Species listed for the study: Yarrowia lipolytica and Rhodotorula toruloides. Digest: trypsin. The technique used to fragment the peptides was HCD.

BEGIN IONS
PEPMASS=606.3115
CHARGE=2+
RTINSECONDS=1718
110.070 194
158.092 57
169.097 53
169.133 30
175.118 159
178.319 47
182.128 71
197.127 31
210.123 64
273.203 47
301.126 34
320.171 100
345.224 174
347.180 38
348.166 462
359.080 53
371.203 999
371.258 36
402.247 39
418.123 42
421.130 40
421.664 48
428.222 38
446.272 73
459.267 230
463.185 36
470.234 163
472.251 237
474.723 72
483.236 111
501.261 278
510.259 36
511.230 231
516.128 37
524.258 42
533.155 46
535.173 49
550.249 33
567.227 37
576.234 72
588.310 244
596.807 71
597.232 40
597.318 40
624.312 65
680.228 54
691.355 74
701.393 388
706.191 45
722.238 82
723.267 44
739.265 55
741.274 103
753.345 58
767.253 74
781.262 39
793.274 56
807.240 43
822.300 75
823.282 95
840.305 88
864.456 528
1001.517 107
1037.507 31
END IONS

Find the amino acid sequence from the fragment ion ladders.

The neutral mass of the precursor (m/z 606.3115, 2+) is 1210.608 Da.

We read the y series from the C-terminus, starting from water plus a proton (19.018):
y1 175.118: +156.100 = R
y3 402.247: +227.129 = a mass that would fit A + R, or L/I + N, or Q + V
y4 459.267: +57.020 = G
y5 588.310: +129.043 = E
y6 701.393: +113.083 = L/I
y7 864.456: +163.063 = Y
y8 1001.517: +137.061 = H
Interval from the last y ion to the full peptide (MH+): 210.10 = a gap that this step does not resolve

b ladder, starting at 1.007 for a proton, read from the N-terminus:
b? 348.166: +347.159 = a gap that this step does not resolve
b? 511.230: +163.064 = Y
b? 624.312: +113.082 = L/I
b? 1037.507: +413.195 = a gap that this step does not resolve
The gap from the last b ion to the whole peptide (MH+, less water) is 156.10, which corresponds to R

Result: [210.10 Da]HYLEG[227.129 Da]R, incomplete where a mass is shown. L = Leu or Ile.

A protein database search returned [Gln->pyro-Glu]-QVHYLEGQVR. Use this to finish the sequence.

- [Gln->pyro-Glu]-QV: calculated 210.100, observed 210.10
- QV: calculated 227.127, observed 227.129
The whole peptide comes to 1210.609 Da, against 1210.608 measured.

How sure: high
Fragment annotation:
ion	m/z
y1	175.118
y3	402.247
y4	459.267
y5	588.310
y6	701.393
y7	864.456
y8	1001.517
y8++	501.261
b3	348.166
b4	511.230
b5	624.312
b9	1037.507
y1-NH3	158.092
a3	320.171
a4	483.236
immonium H	110.070